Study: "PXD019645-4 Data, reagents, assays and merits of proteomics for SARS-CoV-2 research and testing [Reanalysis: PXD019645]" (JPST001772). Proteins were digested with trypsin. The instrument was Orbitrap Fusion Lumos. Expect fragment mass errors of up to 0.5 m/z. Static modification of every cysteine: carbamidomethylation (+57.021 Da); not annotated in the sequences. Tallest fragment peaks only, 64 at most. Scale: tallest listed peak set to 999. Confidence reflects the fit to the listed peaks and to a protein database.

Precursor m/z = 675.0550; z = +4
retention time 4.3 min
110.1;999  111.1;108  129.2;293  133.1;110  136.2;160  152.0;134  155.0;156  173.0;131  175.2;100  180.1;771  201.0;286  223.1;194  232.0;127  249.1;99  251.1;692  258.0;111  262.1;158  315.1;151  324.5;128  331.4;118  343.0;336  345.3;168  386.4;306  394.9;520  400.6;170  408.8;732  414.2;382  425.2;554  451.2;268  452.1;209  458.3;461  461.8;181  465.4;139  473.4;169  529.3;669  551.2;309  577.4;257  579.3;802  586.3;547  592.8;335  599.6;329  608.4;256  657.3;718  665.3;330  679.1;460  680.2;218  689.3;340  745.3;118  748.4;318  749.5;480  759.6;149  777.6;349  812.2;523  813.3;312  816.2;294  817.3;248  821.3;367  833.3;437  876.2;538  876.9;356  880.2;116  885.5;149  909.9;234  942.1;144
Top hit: AENHVQHLQSACASSHQFQQM[Oxidation]SR (99%)
Modifications: oxidation on M21; Elemental formula: C109H169N39O38S2; Calculated mass: 2696.1932 Da; Mass error: -0.9 ppm; Share of listed intensity explained: 37%; Backbone bonds with an ion: 13 of 22; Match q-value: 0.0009; Residues whose order the peaks leave open: A1-E2, C12-Q17, Q19-M21, S22-R23
What each peak is: 262.1 y2, 665.3 y5, 812.2 y6, 777.6 y13++, 821.3 y14++, 749.5 y19+++, 833.3 y21+++, 201.0 b2, 315.1 b3, 551.2 b5, 679.1 b6, 816.2 b7, 465.4 b8++, 529.3 b9++, 608.4 b11++, 173.0 a2, 408.8 y3 or b7++, 110.1 imm H, 680.2 b6 M+1, 813.3 y6 M+1